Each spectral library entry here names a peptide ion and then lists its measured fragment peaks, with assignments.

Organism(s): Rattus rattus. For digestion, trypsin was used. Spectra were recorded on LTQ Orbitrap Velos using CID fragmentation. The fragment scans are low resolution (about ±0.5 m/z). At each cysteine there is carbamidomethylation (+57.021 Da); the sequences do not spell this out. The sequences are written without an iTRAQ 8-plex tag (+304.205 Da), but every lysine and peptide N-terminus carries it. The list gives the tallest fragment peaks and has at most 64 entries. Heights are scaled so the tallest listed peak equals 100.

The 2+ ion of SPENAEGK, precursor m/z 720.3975
1135.6 ... 100%
1048.6 ... 95% y7
692.5 ... 68%
671.3 ... 66%
672.0 ... 55%
687.8 ... 50%
1136.6 ... 47%
1049.6 ... 44% y7 iso1
374.3 ... 41%
392.3 ... 41% b1
376.3 ... 39%
508.4 ... 26% y2
591.4 ... 25%
1221.6 ... 24%
322.3 ... 23%
548.3 ... 22%
375.4 ... 20%
447.3 ... 20%
1117.6 ... 19%
334.3 ... 19%
822.5 ... 19% y5
932.5 ... 18% b6
688.7 ... 18%
516.3 ... 15%
1134.6 ... 15%
534.3 ... 15%
690.5 ... 14% y4-18
890.6 ... 14%
618.4 ... 14% b3
1133.6 ... 14%
684.7 ... 14%
573.3 ... 13%
420.3 ... 13%
1222.6 ... 12%
1219.6 ... 12%
451.4 ... 12% y1
335.3 ... 11%
637.5 ... 11% y3
1220.6 ... 11%
373.3 ... 11%
323.3 ... 10%
649.4 ... 10%
1118.6 ... 10%
893.5 ... 9%
1295.7 ... 9%
803.5 ... 9% b5
562.4 ... 9%
732.5 ... 8% b4
431.4 ... 8%
619.5 ... 8%
1293.7 ... 8%
685.5 ... 8%
933.5 ... 8%
891.6 ... 8%
219.2 ... 8%
691.4 ... 8%
989.5 ... 8% b7
1001.6 ... 8%
1297.6 ... 7%
533.5 ... 7%
663.6 ... 7%
1217.6 ... 7%
1007.6 ... 7%
1047.6 ... 7%
Posterior probability: 0.99

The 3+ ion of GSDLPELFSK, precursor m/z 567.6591
538.4 ... 100% y2
509.0 ... 83% b7^2
451.4 ... 74% y1
903.6 ... 60% b6
677.5 ... 60% b4
685.5 ... 58% y3
582.5 ... 44% b8^2
626.0 ... 37% b9^2
1016.6 ... 36% b7
452.4 ... 32%
513.0 ... 25% y6^2
904.5 ... 19% b6 iso1
539.4 ... 17% y2 iso1
667.5 ... 17% y3-18
1017.6 ... 16% b7 iso1
686.5 ... 15% y3 iso1
678.4 ... 12% b4 iso1
503.7 ... 12%
741.6 ... 10%
698.9 ... 10%
699.5 ... 9%
616.7 ... 8%
227.2 ... 8%
343.3 ... 7% y3^2
537.5 ... 7%
340.3 ... 7%
617.4 ... 6%
288.3 ... 6%
845.6 ... 6%
391.0 ... 6%
515.2 ... 6%
742.5 ... 5%
902.7 ... 5%
201.2 ... 5%
219.2 ... 5%
676.4 ... 5%
450.5 ... 5%
387.9 ... 5% b5^2
798.5 ... 5% y4
502.4 ... 5%
504.4 ... 5%
495.0 ... 5%
668.5 ... 4%
649.5 ... 4% a4
780.5 ... 4% y4-18
506.1 ... 4%
520.4 ... 4% y2-18
400.0 ... 4%
467.3 ... 4%
684.5 ... 4%
626.9 ... 3%
858.6 ... 3%
825.7 ... 3%
846.6 ... 3%
583.3 ... 3%
574.3 ... 3%
334.3 ... 3% a1
438.6 ... 3%
1163.7 ... 3% b8
540.3 ... 3%
453.4 ... 3%
876.6 ... 3%
611.9 ... 3%
289.3 ... 3%
Posterior probability: 0.99